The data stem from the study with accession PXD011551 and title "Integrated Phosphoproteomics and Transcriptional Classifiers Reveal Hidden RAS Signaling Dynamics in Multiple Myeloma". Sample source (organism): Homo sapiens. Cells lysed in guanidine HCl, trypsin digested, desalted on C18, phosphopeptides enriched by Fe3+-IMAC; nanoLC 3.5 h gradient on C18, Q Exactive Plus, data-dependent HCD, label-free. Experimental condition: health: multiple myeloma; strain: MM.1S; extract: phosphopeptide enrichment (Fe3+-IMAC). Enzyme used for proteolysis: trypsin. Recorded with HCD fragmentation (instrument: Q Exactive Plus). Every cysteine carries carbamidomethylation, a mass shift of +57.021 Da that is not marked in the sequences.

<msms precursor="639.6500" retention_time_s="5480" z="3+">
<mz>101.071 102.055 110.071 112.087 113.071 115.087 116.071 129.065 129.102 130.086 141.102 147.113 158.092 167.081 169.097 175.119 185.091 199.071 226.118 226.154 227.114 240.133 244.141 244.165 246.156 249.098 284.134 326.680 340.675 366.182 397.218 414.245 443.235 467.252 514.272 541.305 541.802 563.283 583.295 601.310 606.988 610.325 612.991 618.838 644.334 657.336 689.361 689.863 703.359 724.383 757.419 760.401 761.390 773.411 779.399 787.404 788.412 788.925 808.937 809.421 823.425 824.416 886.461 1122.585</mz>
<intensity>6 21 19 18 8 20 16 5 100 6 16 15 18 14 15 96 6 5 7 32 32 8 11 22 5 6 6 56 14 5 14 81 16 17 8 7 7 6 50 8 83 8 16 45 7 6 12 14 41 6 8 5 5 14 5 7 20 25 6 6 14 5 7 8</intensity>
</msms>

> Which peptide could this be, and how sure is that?
SRGAAAS(ph)PPRELTEPAAR 99%

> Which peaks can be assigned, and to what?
[(175.119, "y1"), (606.988, "p-H3PO4³⁺"), (414.245, "y4"), (583.295, "b7-H3PO4"), (618.838, "y11²⁺"), (703.359, "b14-H3PO4²⁺"), (227.114, "b2-NH3"), (102.055, "immonium E"), (788.412, "y16-H3PO4²⁺"), (158.092, "y1-NH3"), (112.087, "immonium R-NH3"), (467.252, "b10-H3PO4²⁺"), (141.102, "PA-CO internal"), (443.235, "b5"), (169.097, "PA internal"), (397.218, "y4-NH3"), (340.675, "b8-H3PO4²⁺"), (244.141, "b2"), (240.133, "PAA internal"), (757.419, "y7"), (610.325, "y11-NH3²⁺"), (514.272, "b6"), (1122.585, "y10-NH3"), (886.461, "y8"), (787.404, "b16-H3PO4²⁺"), (644.334, "y6"), (284.134, "b3-NH3"), (101.071, "GA-CO internal"), (724.383, "y14-H3PO4²⁺"), (246.156, "y2"), (129.065, "GA internal")]

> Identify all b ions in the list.
b2, b5 and b6.